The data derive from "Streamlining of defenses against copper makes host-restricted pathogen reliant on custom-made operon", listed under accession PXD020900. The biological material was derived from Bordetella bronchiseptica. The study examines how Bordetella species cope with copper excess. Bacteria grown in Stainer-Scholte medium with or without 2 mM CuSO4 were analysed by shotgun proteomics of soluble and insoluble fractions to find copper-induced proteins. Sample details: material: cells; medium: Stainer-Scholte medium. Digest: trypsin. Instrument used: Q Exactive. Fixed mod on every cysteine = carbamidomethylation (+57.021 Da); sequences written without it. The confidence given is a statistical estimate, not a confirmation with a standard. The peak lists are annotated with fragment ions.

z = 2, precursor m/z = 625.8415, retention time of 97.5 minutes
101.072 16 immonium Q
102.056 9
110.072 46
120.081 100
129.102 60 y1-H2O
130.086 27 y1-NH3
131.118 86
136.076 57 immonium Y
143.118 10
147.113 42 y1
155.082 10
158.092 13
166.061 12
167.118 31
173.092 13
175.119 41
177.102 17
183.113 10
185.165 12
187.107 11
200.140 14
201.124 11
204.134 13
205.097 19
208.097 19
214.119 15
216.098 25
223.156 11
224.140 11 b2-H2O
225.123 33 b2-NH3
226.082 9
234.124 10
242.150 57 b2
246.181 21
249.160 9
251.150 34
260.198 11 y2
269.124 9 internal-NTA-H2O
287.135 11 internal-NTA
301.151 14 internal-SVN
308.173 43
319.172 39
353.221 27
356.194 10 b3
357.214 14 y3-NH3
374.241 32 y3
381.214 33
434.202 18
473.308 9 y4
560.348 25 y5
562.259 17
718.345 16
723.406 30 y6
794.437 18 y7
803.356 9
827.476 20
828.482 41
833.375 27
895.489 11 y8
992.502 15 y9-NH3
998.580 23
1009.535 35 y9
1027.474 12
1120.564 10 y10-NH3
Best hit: LQNTAYSVNIK - confident, 99%
Modifications: none; Chemical formula: C55H91N15O18; Calculated monoisotopic mass: 1249.6667 Da; Cleavages seen: 9 of 10; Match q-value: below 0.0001; Protein match: Hydantoinase B/oxoprolinase (L490_2794, A0ABR4RJK1); Position in protein: 711-721; Taxon: Bordetella bronchiseptica; Precursor neutral mass: 1249.668 Da